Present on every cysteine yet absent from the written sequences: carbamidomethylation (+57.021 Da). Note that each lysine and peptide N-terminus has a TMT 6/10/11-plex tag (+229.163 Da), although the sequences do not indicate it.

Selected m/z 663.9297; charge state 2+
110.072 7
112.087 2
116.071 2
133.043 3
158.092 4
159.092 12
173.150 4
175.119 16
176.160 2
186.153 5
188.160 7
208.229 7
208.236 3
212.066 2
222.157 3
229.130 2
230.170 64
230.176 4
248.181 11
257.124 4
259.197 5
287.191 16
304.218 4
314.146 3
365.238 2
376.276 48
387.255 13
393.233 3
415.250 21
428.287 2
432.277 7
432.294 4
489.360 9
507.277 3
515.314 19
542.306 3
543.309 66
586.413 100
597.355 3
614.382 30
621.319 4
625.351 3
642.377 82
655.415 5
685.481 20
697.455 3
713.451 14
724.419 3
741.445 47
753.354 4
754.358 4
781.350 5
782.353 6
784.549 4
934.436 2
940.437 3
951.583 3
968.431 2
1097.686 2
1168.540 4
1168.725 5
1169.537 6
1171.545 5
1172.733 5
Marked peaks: 229.130 QQ-CO internal, 230.170 intact tag, 257.124 QQ internal, 259.197 a1, 287.191 b1, 376.276 y1, 387.255 a2, 415.250 b2, 489.360 y2, 515.314 a3, 543.309 b3, 586.413 y3, 614.382 a4, 625.351 b4-NH3, 642.377 b4, 655.415 precursor-NH3^2+, 685.481 y4, 713.451 a5, 724.419 b5-NH3, 741.445 b5, 784.549 y5, 951.583 b7
Candidate sequences: {"GQQVVPLK": 0.99}
Modified residues: only the fixed ones; Error: +0.9 ppm; Bonds covered: 7 of 7; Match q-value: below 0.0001; Protein: Periplakin (PPL, O60437); Organism: Homo sapiens; Neutral mass: 1325.845 Da; Stretches of unproven order: none

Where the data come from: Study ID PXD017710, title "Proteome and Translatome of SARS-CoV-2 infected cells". The analysed material came from Homo sapiens. Recorded for this sample: run type: fraction series; material: cells; fraction: 6. Proteins were proteolysed with trypsin. MS/MS on Q Exactive HF, fragmentation by HCD.